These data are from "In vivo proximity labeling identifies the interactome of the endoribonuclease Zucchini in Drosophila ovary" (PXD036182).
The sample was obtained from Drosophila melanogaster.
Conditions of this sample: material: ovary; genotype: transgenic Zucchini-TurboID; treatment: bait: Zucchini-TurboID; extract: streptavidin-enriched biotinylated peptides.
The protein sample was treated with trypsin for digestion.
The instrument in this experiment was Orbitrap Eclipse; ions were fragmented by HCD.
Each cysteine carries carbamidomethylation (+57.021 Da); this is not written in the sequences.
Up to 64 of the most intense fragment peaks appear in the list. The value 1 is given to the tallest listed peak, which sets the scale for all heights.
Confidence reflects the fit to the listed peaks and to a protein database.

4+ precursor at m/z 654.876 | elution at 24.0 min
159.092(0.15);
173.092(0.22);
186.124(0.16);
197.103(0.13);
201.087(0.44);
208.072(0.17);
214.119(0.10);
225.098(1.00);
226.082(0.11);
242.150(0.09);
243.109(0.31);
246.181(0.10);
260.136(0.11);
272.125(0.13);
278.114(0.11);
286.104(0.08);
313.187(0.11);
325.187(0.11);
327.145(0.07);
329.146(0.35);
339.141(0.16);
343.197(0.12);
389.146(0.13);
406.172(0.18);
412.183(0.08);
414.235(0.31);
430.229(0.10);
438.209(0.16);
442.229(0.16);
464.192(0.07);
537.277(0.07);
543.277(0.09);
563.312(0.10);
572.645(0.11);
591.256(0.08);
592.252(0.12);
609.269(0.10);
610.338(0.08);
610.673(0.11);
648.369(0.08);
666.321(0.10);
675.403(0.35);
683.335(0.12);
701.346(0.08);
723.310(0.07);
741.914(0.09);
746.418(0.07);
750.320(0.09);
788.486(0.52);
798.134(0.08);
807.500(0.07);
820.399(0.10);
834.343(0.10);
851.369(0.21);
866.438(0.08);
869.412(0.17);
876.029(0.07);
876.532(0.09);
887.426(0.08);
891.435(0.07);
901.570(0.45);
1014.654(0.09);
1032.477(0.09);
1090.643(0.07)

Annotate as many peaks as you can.
246.181 is y2 +VK, 675.403 is y6, 788.486 is y7 +L, 901.570 is y8 +L, 1014.654 is y9 +I, 807.500 is y14^2+, 876.029 is y15^2+ +H, 798.134 is y21^3+, 225.098 is b2 +SH, 339.141 is b3 +N, 438.209 is b4 +V, 537.277 is b5 +V, 666.321 is b6 +E, 866.438 is b8 +SL, 572.645 is b15^3+, 610.338 is b16^3+ +L, 260.136 is b5-18^2+, 197.103 is a2, 313.187 is internal NVV, 325.187 is internal TQL-18, 343.197 is internal TQL, 430.229 is internal LSTQ, 442.229 is internal NVVE, 610.673 is b16^3+ isotope, 876.532 is y15^2+ isotope

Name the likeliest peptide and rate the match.
SHNVVESLHSKKQQILLSTQLVK - 99%

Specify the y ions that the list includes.
y2, y6, y7, y8, y9, y14, y15 and y21.

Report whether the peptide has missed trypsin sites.
The enzyme failed to cut after K11 and K12, giving a count of 2.

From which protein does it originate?
T-complex protein 1 subunit epsilon (CCT5, Q7KKI0), residues 504 to 526; number of other genes with the same peptide: 1.